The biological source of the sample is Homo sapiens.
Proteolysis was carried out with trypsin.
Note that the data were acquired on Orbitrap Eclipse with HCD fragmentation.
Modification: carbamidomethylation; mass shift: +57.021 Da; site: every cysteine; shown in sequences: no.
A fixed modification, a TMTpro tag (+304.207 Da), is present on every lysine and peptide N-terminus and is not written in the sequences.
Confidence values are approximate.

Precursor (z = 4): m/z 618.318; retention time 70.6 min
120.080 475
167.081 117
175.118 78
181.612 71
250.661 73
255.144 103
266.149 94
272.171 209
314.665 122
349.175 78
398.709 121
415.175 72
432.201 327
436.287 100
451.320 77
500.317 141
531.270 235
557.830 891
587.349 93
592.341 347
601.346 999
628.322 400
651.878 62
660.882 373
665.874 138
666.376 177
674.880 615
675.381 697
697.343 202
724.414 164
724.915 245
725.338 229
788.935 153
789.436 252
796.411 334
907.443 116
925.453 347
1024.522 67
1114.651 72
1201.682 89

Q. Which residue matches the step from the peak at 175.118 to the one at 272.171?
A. The spacing comes out at 97.053. That corresponds to proline (P), residue mass 97.053.

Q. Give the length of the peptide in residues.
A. Peptide length = 18 residues.

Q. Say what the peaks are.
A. 601.35 -> b8^2 | 557.83 -> b7^2 | 675.38 -> b9^2 M+1 | 674.88 -> b9^2 | 120.08 -> F immonium | 628.32 -> y5 | 592.34 -> b8-H2O^2 | 925.45 -> y8-H3PO4 | 796.41 -> y7-H3PO4 | 432.20 -> y3 | 789.44 -> b11^2 M+1 | 724.92 -> b10^2 M+1 | 531.27 -> y4 | 272.17 -> y2 | 697.34 -> y6-H3PO4 | 666.38 -> b9-H2O^2 M+1 | 724.41 -> b10^2 | 788.94 -> b11^2 | 500.32 -> b6^2 | 665.87 -> b9-H2O^2 | 314.67 -> y5^2 | 398.71 -> y7-H3PO4^2 | 255.14 -> y2-NH3 | 436.29 -> b5^2 | 1201.68 -> b8 | 349.18 -> y6-H3PO4^2 | 175.12 -> y1 | 415.18 -> y3-NH3 | 1114.65 -> b7 | 1024.52 -> y9-H3PO4

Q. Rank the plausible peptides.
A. RPLSIQDSFVEVS(ph)PVCPR
Probability correct: 99%

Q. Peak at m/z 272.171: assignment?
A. m/z 272.171 is due to y2, that is, the last 2 residues (PR), charge 1+.

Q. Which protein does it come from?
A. Semaphorin-4B (SEMA4B, Q9NPR2), residues 806 to 823.